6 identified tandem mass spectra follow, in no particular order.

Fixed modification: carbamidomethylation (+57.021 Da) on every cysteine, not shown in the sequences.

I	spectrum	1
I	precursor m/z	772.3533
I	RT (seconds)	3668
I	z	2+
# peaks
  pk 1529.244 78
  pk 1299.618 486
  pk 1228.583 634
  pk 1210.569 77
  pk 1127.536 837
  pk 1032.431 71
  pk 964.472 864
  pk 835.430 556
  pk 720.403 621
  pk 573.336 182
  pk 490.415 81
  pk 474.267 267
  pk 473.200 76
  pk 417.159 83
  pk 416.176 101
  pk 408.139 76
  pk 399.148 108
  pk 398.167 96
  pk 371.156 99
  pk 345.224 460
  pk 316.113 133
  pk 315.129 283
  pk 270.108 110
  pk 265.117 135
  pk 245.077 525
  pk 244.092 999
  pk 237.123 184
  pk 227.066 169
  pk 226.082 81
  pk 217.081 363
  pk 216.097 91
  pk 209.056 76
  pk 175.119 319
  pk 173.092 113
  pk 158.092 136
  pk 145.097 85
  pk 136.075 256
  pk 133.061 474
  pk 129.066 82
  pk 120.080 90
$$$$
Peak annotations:
175.12	y1 +R
345.22	y3 +GL
474.27	y4 +E
573.34	y5 +V
720.40	y6 +F
835.43	y7 +D
964.47	y8 +E
1127.54	y9 +Y
1228.58	y10 +T
1299.62	y11 +A
244.09	b2 +DQ
315.13	b3 +A
416.18	b4 +T
158.09	y1-NH3
1210.57	y10-H2O
226.08	b2-H2O
227.07	b2-NH3
398.17	b4-H2O
399.15	b4-NH3
216.10	a2
145.10	AT-CO internal
173.09	AT internal
217.08	ED-CO internal
237.12	TY-CO internal
245.08	ED internal
265.12	TY internal
408.14	YED internal
120.08	immonium F
136.08	immonium Y
ID: DQATYEDFVEGLR at M+1
Assignment confidence: probable, 90%
Lower-ranked matches: none in contention

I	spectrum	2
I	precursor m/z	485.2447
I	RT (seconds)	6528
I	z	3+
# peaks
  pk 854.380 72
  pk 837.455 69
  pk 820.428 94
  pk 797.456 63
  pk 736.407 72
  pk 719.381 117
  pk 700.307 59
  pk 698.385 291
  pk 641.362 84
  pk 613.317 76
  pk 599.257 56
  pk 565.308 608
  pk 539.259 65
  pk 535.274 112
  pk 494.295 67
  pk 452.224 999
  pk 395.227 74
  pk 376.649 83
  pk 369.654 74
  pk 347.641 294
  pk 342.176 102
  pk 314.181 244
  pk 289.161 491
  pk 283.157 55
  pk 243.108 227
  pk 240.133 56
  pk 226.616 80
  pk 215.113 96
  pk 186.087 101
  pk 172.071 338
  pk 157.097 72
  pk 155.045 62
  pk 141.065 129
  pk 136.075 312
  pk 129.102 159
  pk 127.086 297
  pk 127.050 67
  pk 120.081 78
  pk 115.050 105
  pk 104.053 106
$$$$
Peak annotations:
289.16	y3 +GGR
452.22	y4 +Y
226.62	y4++
565.31	y5 +I
283.16	y5++
736.41	y6 +K[Carbamyl]
837.46	y7 +T
115.05	b2 +GG
186.09	b3 +A
243.11	b4 +G
342.18	b5 +V
215.11	y2-NH3
719.38	y6-NH3
820.43	y7-NH3
599.26	b8-H2O
700.31	b9-H2O
314.18	a5
129.10	GV-CO internal
157.10	GV internal
104.05	immonium M
136.08	immonium Y
ID: GGAGVGSMTK[Carbamyl]IYGGR
Assignment confidence: secure, 99%
Lower-ranked matches: none in contention

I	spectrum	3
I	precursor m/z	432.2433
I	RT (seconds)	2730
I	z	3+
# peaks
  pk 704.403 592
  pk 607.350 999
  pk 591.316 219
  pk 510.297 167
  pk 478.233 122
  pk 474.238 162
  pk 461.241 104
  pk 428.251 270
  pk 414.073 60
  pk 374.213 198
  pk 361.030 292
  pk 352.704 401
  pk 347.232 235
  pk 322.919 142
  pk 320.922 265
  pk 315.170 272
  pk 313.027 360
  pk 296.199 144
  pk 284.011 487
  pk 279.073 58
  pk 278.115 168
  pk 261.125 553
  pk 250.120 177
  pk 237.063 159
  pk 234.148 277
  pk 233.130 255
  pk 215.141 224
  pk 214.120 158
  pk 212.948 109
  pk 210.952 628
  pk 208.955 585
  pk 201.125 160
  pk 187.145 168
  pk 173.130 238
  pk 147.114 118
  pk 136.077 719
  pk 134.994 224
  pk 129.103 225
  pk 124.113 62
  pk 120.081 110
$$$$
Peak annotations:
147.11	y1 +K
234.15	y2 +S
347.23	y3 +I
510.30	y4 +Y
607.35	y5 +P
704.40	y6 +P
352.70	y6++
215.14	b2 +IT
428.25	b4 +VN
591.32	b5 +Y
129.10	y1-H2O
296.20	b3-H2O
187.15	a2
173.13	TV-CO internal
201.13	TV internal
214.12	VN internal
233.13	YP-CO internal
250.12	NY-CO internal
261.13	YP internal
278.12	NY internal
315.17	TVN internal
374.21	PYI internal
461.24	PYIS internal
474.24	VNYP internal
478.23	TVNY internal
136.08	immonium Y
ID: ITVNYPPYISK
Assignment confidence: secure, 99%
Lower-ranked matches: none in contention

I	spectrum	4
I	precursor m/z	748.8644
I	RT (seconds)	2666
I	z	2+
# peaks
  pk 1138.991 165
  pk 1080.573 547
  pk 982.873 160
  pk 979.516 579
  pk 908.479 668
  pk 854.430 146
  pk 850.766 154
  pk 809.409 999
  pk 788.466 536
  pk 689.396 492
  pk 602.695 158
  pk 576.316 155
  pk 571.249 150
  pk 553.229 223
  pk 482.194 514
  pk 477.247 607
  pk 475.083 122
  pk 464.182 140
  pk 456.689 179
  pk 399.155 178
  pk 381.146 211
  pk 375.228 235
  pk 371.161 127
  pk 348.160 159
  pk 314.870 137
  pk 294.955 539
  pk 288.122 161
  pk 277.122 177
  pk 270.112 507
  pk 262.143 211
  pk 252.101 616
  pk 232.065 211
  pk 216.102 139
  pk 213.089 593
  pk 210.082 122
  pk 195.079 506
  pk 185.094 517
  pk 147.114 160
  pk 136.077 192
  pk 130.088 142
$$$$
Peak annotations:
147.11	y1 +K
262.14	y2 +D
375.23	y3 +I
809.41	y7
908.48	y8 +V
979.52	y9 +A
1080.57	y10 +T
288.12	b3 +[Acetyl]-STG
130.09	y1-NH3
213.09	b2-H2O
270.11	b3-H2O
399.16	b4-H2O
571.25	b6-H2O
348.16	AFE internal
ID: [Acetyl]-STGETAVSAFEIDK
Assignment confidence: secure, 99%
Lower-ranked matches: none in contention

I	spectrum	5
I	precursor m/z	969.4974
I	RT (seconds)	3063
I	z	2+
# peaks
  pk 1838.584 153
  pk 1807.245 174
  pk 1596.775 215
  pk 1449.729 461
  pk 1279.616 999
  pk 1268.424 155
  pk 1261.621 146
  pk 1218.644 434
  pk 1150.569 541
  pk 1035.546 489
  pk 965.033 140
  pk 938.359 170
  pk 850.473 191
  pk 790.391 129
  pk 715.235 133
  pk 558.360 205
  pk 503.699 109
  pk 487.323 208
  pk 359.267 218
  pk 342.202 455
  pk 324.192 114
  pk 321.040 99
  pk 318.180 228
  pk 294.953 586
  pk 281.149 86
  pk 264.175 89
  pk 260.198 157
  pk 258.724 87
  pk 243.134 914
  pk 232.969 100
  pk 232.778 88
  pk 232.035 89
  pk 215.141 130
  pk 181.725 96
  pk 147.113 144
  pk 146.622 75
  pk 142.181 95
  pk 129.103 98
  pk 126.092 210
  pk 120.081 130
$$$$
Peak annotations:
147.11	y1 +K
260.20	y2 +I
359.27	y3 +V
487.32	y4 +Q
558.36	y5 +A
850.47	y7 +EY
1035.55	y9 +GQ
1150.57	y10 +D
1279.62	y11 +E
1449.73	y12 +K[Acetyl]
1596.78	y13 +F
243.13	b2 +EL
342.20	b3 +V
129.10	y1-H2O
1261.62	y11-H2O
790.39	y13-NH3++
324.19	b3-H2O
215.14	a2
318.18	FK[Acetyl] internal
120.08	immonium F
126.09	immonium K(ac)-NH3
ID: ELVFK[Acetyl]EDGQEYAQVIK
Assignment confidence: secure, 99%
Lower-ranked matches: none in contention

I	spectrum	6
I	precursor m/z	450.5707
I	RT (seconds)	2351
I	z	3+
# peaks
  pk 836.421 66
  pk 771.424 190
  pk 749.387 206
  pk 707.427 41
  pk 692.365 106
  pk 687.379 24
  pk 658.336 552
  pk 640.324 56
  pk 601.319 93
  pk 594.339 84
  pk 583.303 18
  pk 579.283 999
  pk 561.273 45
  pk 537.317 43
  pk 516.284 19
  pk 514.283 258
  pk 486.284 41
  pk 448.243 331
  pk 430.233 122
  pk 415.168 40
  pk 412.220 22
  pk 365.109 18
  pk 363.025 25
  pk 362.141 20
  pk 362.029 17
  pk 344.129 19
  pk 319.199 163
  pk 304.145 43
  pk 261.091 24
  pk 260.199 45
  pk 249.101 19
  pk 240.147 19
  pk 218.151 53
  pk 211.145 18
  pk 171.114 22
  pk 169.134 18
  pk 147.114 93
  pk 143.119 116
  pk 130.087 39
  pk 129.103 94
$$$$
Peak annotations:
147.11	y1 +K
218.15	y2 +A
319.20	y3 +T
448.24	y4 +E
579.28	y5 +M
692.37	y6 +L
749.39	y7 +G
836.42	y8 +S
304.15	b2 +M[Oxidation]R
514.28	b4 +PL
601.32	b5 +S
658.34	b6 +G
771.42	b7 +L
129.10	y1-H2O
130.09	y1-NH3
430.23	y4-H2O
561.27	y5-H2O
240.15	b2-CH4SO
537.32	b5-CH4SO
583.30	b5-H2O
594.34	b6-CH4SO
640.32	b6-H2O
707.43	b7-CH4SO
486.28	a4
143.12	GL-CO internal
171.11	GL internal
211.15	PL internal
261.09	ME internal
344.13	MET-H2O internal
362.14	MET internal
ID: M[Oxidation]RPLSGLMETAK
Assignment confidence: secure, 99%
Lower-ranked matches: none in contention

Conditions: Species sampled: Homo sapiens. Proteins were proteolysed with trypsin. The data were collected using HCD fragmentation.